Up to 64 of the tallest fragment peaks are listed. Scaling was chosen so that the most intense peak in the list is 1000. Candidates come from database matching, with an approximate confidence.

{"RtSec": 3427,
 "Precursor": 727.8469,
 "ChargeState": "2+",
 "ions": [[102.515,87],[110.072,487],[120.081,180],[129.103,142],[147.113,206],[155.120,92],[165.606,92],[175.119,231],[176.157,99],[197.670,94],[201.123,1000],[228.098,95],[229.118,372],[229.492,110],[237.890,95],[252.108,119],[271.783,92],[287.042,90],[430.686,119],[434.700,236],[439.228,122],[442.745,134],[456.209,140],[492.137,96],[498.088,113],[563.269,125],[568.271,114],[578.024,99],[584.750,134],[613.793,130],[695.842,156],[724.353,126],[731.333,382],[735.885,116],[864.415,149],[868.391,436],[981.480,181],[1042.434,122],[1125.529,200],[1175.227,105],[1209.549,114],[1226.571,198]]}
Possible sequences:
1) DITGSIHYETYR - 99%
Modified residues: none
Theoretical neutral mass: 1453.6838 Da
Error: -3.1 ppm
Share of listed intensity explained: 61%
Bonds covered: 8 of 11
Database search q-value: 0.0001
Source protein: Septin 9b (LOC127354340, A0A8C4DLX1)
Residues: 552-563
Neutral mass: 1453.679 Da
Stretches of unproven order: D1-I2, G4-S5, T10-Y11
Assigned peaks: 110.072 is H immonium, 175.119 is y1, 201.123 is a2, 229.118 is b2, 434.700 is y6^2+, 439.228 is y3, 456.209 is b5-H2O, 563.269 is y9^2+, 568.271 is y4, 613.793 is y10^2+, 724.353 is b7, 731.333 is y5, 868.391 is y6, 981.480 is y7, 1125.529 is y9, 1209.549 is y10-NH3, 1226.571 is y10

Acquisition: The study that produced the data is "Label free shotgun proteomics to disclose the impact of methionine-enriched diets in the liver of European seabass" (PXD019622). The biological source of the sample is Dicentrarchus labrax. Cleaved with trypsin. Which instrument? Q Exactive.